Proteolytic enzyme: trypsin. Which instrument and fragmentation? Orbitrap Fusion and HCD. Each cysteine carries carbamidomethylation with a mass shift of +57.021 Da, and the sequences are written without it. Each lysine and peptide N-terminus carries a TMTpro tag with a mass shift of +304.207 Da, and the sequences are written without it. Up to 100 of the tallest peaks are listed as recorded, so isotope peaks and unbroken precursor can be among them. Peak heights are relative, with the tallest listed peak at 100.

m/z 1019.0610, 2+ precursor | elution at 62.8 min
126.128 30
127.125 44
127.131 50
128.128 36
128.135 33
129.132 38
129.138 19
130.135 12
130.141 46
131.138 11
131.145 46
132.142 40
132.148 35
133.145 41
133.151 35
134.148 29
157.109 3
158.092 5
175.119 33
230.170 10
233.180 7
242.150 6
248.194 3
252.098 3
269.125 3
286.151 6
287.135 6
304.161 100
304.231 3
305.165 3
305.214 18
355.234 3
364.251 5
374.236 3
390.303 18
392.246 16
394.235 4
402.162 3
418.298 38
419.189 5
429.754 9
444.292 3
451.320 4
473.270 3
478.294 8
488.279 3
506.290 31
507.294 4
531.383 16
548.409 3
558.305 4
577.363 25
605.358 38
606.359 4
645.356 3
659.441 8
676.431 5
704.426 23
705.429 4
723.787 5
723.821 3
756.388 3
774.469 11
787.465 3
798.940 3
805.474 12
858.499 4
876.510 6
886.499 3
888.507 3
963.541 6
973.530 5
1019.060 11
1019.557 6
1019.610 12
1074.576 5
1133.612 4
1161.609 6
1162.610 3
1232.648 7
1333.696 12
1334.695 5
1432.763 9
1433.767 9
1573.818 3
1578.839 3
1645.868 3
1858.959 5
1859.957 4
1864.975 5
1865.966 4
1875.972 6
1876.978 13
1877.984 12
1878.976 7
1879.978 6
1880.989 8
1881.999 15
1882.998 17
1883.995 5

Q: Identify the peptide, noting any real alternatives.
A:
#1 SNVVTASTSIQLLDER - very high, 99%

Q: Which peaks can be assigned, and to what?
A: 126.128 reporter ion | 127.125 reporter ion | 127.131 reporter ion | 128.128 reporter ion | 128.135 reporter ion | 129.132 reporter ion | 129.138 reporter ion | 130.135 reporter ion | 130.141 reporter ion | 131.138 reporter ion | 131.145 reporter ion | 132.142 reporter ion | 132.148 reporter ion | 133.145 reporter ion | 133.151 reporter ion | 134.148 reporter ion | 157.109 y1-H2O | 158.092 y1-NH3 | 175.119 y1 | 242.150 int(IQ) | 286.151 y2-H2O | 287.135 y2-NH3 | 304.161 y2 | 305.165 y2 M+1 | 305.214 intact tag | 355.234 int(IQL) | 364.251 a1 | 392.246 b1 | 402.162 y3-NH3 | 419.189 y3 | 478.294 a2 | 488.279 b2-H2O | 506.290 b2 | 507.294 b2 M+1 | 577.363 a3 | 605.358 b3 | 606.359 b3 M+1 | 645.356 y5 | 676.431 a4 | 704.426 b4 | 705.429 b4 M+1 | 756.388 y6-NH3 | 787.465 b5-H2O | 805.474 b5 | 858.499 b6-H2O | 876.510 b6 | 886.499 y7 | 963.541 b7 | 973.530 y8 | 1019.060 prec²⁺ | 1019.557 prec²⁺ M+1 | 1074.576 y9 | 1133.612 b9-H2O | 1161.609 y10 | 1162.610 y10 M+1 | 1232.648 y11 | 1333.696 y12 | 1334.695 y12 M+1 | 1432.763 y13 | 1433.767 y13 M+1 | 1645.868 y15

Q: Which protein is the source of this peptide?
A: Voltage-dependent calcium channel subunit alpha-2/delta-3 (Cacna2d3, Q8CFG5), residues 789 to 804.

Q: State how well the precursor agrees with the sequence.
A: Expected m/z 1019.0610; deviation 0.0 ppm.

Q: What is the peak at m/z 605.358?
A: The signal at m/z 605.358 is annotated b3: the first 3 residues (SNV), charge 1+.

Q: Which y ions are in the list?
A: y1, y2, y3, y5, y7, y8, y9, y10, y11, y12, y13 and y15.